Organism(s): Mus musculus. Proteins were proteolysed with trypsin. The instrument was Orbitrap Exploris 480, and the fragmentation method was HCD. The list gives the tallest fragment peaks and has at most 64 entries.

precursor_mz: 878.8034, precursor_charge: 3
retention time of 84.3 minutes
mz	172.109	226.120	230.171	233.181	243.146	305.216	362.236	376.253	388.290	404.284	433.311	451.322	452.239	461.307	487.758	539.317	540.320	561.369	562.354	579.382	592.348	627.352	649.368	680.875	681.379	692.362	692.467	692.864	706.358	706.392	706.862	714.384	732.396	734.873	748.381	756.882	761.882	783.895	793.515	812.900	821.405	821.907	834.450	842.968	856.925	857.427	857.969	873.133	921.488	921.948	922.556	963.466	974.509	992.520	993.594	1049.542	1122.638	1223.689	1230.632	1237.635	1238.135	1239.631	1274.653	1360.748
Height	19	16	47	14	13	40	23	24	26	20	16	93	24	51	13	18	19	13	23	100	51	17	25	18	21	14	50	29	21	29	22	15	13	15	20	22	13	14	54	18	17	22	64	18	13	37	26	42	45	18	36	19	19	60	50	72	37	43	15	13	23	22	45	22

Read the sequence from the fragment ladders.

Precursor (3+) at m/z 878.8034: neutral mass 2633.388 Da.

y ladder as read from the C-terminus, with water plus a proton (19.018) as the base:
y1 451.322: +432.304 = K(+304.21)
y2 579.382: +128.060 = Q
y3 692.467: +113.085 = L/I
y4 793.515: +101.048 = T
y5 922.556: +129.041 = E
y6 993.594: +71.038 = A
y7 1122.638: +129.044 = E
y8 1223.689: +101.051 = T
y9 1360.748: +137.059 = H
Whole peptide (MH+) minus the last y ion: 1273.65 = a gap, not read here

b ladder (N-terminus first), start = proton (1.007):
b1 362.236: +361.229 = G with the terminal +304.21
b2 461.307: +99.071 = V
b3 592.348: +131.041 = M
b4 649.368: +57.020 = G
b5 706.392: +57.024 = G
b6 834.450: +128.058 = Q
b7 921.488: +87.038 = S
b8 992.520: +71.032 = A
b9 1049.542: +57.022 = G
b11 1274.653: +225.111 = possibly P + Q (order not shown)

Partial sequence: [+304.2071]-GVMGGQSAG[225.111]HTEAETLQK[+304.2071]. I and L are not distinguished.

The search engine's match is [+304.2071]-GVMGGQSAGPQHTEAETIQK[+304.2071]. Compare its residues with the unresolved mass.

225.111: PQ, 225.111 by calculation
Peptide mass: 2633.373 Da (calculated).

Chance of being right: 0.99
Interpreted peaks: 226.12: int. PQ | 305.22: tag ion | 362.24: b1+ | 433.31: a2+ | 451.32: y1+ | 461.31: b2+ | 561.37: y2-H2O+ | 562.35: y2-NH3+ | 579.38: y2+ | 592.35: b3+ | 649.37: b4+ | 680.88: y9++ | 681.38: y9++ isotope | 692.47: y3+ | 706.36: b12++ | 706.39: b5+ | 706.86: b12++ isotope | 756.88: b13++ | 793.52: y4+ | 812.90: b14-NH3++ | 821.41: b14++ | 821.91: b14++ isotope | 834.45: b6+ | 856.93: b15++ | 873.13: precursor-NH3+++ | 921.49: b7+ | 922.56: y5+ | 963.47: b17-NH3++ | 974.51: b8-H2O+ | 992.52: b8+ | 993.59: y6+ | 1049.54: b9+ | 1122.64: y7+ | 1223.69: y8+ | 1274.65: b11+ | 1360.75: y9+